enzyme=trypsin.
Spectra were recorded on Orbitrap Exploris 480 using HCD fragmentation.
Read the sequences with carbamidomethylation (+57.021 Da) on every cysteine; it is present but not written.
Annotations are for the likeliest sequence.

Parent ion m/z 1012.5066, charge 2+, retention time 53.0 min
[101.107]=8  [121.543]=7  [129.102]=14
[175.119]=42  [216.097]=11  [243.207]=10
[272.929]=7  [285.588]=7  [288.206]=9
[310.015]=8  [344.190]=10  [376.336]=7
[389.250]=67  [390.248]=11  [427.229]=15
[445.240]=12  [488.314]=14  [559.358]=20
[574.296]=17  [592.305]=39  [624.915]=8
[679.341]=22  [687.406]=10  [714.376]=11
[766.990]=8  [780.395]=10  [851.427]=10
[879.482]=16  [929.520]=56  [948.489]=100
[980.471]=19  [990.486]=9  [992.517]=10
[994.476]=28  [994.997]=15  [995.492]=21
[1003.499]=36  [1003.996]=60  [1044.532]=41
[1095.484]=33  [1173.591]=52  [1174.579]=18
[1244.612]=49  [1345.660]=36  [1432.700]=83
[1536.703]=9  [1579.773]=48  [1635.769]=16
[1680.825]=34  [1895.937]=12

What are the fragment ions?
y1 +R: 175.119
y2 +I: 288.206
y3 +T: 389.250
y4 +V: 488.314
y5 +A: 559.358
y6 +Q: 687.406
y8 +NQ: 929.520
y9 +D: 1044.532
y10 +E: 1173.591
y11 +A: 1244.612
y12 +T: 1345.660
y13 +S: 1432.700
y14 +F: 1579.773
y15 +T: 1680.825
y17 +SQ: 1895.937
b3 +KSQ: 344.190
b4 +T: 445.240
b5 +F: 592.305
b6 +S: 679.341
b7 +T: 780.395
b8 +A: 851.427
b9 +E: 980.471
b10 +D: 1095.484
b14: 1536.703
b15 +V: 1635.769
b4-H2O: 427.229
b5-H2O: 574.296
a1: 101.107
parent-H2O^2+: 1003.499
parent-NH3^2+: 1003.996
internal-SQ: 216.097

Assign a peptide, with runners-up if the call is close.
KSQTFSTAEDNQQAVTIR
Match probability: 99%
Alternative assignments: n/a

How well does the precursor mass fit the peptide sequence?
The computed m/z is 1012.5058; the error is therefore +0.8 ppm.

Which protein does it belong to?
Chaperone protein DnaK (dnaK, Q1MN11, Rhizobium johnstonii), residues 417 to 434; the same sequence is also encoded elsewhere (other genes: 1).